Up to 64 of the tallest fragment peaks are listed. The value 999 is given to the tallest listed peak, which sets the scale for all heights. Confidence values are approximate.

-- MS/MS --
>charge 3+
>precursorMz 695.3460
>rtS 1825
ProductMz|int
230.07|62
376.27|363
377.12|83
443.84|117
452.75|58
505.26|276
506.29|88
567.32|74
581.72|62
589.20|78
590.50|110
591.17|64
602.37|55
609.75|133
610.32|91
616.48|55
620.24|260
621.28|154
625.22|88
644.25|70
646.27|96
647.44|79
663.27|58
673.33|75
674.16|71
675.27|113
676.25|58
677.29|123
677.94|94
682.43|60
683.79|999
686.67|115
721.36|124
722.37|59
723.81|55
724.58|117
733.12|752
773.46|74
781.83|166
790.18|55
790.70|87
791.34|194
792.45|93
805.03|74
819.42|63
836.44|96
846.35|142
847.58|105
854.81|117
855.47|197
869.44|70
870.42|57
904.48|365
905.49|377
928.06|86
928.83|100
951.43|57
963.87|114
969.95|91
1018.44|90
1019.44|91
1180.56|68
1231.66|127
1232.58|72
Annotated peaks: 376.27 (y1 +K(+229.16)), 505.26 (y2 +E), 620.24 (y3 +D), 721.36 (y4 +T), 836.44 (y5 +D), 951.43 (y6 +D), 1180.56 (y8 +ND), 805.03 (y12++), 589.20 (b3 +(+229.16)-MDL), 791.34 (b5 +TT), 904.48 (b6 +L), 1018.44 (b7 +N), 567.32 (b8++ +D), 625.22 (b9++ +D), 682.43 (b10++ +D), 733.12 (b11++ +T), 790.70 (b12++ +D), 854.81 (b13++ +E), 602.37 (y3-H2O), 819.42 (y5-NH3), 581.72 (y8-H2O++), 773.46 (b5-H2O), 723.81 (b11-H2O++), 377.12 (y1 M+1), 506.29 (y2 M+1), 722.37 (y4 M+1), 792.45 (b5 M+1)
Top candidate: (+229.16)-MDLTTLNDDDTDEK(+229.16), 99%
PTMs: a TMT 6/10/11-plex tag on the N-terminus and a TMT 6/10/11-plex tag on K14
Mass error: +6.2 ppm
Intensity explained: 45%
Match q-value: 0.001
Protein match: Deoxyribose-phosphate aldolase (deoC, Q8XB36)
Position in protein: 15-28
Taxon: Escherichia coli
Measured neutral mass: 2083.016 Da
Cleavage: one end was not made by the enzyme

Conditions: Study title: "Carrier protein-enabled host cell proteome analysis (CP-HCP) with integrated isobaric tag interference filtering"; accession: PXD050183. Species: Escherichia coli. Experimental condition: strain: DH5-alpha; material: cell lysate digest; medium: LB broth. Digestion enzyme: trypsin. MS2 spectra: CID, acquired on Orbitrap Fusion. Fragments were measured at unit resolution, so match them within 0.5 m/z.